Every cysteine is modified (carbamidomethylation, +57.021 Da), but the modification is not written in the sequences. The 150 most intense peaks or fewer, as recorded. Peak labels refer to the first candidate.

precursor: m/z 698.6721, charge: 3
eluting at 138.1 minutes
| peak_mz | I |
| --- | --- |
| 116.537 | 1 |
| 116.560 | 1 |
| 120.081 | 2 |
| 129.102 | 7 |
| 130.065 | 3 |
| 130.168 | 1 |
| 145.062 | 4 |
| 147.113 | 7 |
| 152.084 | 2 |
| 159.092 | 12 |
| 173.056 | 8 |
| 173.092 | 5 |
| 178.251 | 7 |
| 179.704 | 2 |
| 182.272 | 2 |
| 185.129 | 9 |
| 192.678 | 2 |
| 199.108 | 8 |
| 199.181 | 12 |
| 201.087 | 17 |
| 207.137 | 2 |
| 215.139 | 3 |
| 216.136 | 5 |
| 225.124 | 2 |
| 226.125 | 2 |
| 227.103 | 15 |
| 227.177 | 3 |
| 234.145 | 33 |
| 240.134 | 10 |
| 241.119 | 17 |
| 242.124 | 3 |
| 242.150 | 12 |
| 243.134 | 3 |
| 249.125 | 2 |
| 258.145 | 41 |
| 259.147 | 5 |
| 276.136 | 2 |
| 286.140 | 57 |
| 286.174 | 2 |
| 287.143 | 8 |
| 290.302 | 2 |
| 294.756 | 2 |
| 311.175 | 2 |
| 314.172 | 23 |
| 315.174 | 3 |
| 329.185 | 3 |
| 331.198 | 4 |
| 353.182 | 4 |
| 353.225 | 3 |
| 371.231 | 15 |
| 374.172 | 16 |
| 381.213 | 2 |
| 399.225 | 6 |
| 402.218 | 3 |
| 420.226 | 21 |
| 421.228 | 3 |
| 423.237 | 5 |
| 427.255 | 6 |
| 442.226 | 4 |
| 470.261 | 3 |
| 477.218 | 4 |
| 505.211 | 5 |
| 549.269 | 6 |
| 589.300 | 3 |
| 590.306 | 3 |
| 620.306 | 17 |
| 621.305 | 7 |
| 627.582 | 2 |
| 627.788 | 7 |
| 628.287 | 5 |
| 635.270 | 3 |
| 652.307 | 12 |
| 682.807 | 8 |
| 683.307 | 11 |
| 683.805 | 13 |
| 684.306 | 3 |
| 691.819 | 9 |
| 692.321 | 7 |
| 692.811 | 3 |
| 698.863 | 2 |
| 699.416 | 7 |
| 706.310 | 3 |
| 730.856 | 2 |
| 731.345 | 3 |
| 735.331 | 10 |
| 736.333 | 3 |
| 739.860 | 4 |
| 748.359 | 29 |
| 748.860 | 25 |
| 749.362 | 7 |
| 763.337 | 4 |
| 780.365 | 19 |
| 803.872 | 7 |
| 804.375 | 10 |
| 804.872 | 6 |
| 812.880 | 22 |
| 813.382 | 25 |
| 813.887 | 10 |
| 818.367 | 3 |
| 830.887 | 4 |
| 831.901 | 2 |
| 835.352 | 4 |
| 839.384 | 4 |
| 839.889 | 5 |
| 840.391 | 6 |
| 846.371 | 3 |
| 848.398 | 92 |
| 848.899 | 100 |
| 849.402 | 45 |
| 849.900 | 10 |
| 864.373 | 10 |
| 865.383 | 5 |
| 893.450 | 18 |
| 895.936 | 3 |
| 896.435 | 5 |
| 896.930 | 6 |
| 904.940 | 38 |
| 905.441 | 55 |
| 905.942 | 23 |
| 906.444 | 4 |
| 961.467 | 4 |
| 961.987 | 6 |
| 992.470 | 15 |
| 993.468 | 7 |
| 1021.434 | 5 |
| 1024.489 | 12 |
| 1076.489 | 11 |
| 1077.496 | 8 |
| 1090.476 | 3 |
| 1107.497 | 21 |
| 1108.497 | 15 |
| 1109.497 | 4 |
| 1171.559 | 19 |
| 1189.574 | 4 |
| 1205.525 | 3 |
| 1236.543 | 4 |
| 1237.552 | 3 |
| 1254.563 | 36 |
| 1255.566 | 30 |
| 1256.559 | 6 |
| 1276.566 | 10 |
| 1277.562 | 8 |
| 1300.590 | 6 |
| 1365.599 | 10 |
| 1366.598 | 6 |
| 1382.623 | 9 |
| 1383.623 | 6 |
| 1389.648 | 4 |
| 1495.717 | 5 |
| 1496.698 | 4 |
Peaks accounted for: y1 (147.113), y2 (234.145), y3 (420.226), y4 (549.269), y5 (620.306), y6 (735.331), y7 (864.373), y8 (992.470), y9 (1107.497), y10 (1254.563), y10^2 (627.788), y11 (1382.623), y11^2 (691.819), y12 (1495.717), y12^2 (748.359), y13^2 (812.880), y14^2 (848.398), y15^2 (904.940), b2 (173.056), b3 (286.140), b4 (399.225), b5 (470.261), y1-18 (129.102), y2-18 (216.136), y3-18 (402.218), y7-18 (846.371), y9-17 (1090.476), y11-17 (1365.599), y11-18^2 (682.807), y11-17^2 (683.307), y13-18^2 (803.872), y14-17^2 (839.889), y15-18^2 (895.936), y15-17^2 (896.435), b4-18 (381.213), a2 (145.062), a3 (258.145), a4 (371.231), int AE-28 (173.092), int IA (185.129), int LI-28 (199.181), int AE (201.087), int EL-28 (215.139), int EL-18 (225.124), int LI (227.177), int LQ (242.150), int EL (243.134), int QF (276.136), int IAE (314.172), int LIAE (427.255), imm F (120.081), imm W (159.092), a3 isotope (259.147), b3 isotope (287.143), int IAE isotope (315.174), y3 isotope (421.228), y5 isotope (621.305), y10^2 isotope (628.287), y11-17^2 isotope (683.805), y11-17^2 2nd isotope (684.306), y11^2 isotope (692.321), y6 isotope (736.333), y12^2 isotope (748.860), y12^2 2nd isotope (749.362), y13-18^2 isotope (804.375), y13-18^2 2nd isotope (804.872), y13^2 isotope (813.382), y13^2 2nd isotope (813.887), y14-17^2 isotope (840.391), y14^2 isotope (848.899), y14^2 2nd isotope (849.402), y14^2 3rd isotope (849.900), y7 isotope (865.383), y15-17^2 isotope (896.930), y15^2 isotope (905.441), y15^2 2nd isotope (905.942), y15^2 3rd isotope (906.444), y8 isotope (993.468), y9 isotope (1108.497), y9 2nd isotope (1109.497), y10 isotope (1255.566), y10 2nd isotope (1256.559), y11-17 isotope (1366.598), y11 isotope (1383.623)
Match: N(+0.98)GLIAELQFDKEDAEWSK (95%)
Chemical formula: C93H140N22O33
Calculated mass: 2092.9953 Da
Precursor error: -0.4 ppm
Intensity explained: 77%
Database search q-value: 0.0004
From protein: Vitellogenin-1 (vit-1, P55155)
Protein positions: 117-134
Taxon: Caenorhabditis elegans
Stretches of unproven order: N1-G2

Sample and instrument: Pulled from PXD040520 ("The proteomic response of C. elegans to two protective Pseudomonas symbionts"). Taxonomy: Caenorhabditis elegans. Conditions of this sample: material: whole body; genotype: wild type; treatment: Pseudomonas lurida MYb11; time: 12 h post L4 (young adult); medium: peptone-free medium plates. The sample was digested using trypsin. Note that the data were acquired on Orbitrap Fusion Lumos with HCD fragmentation.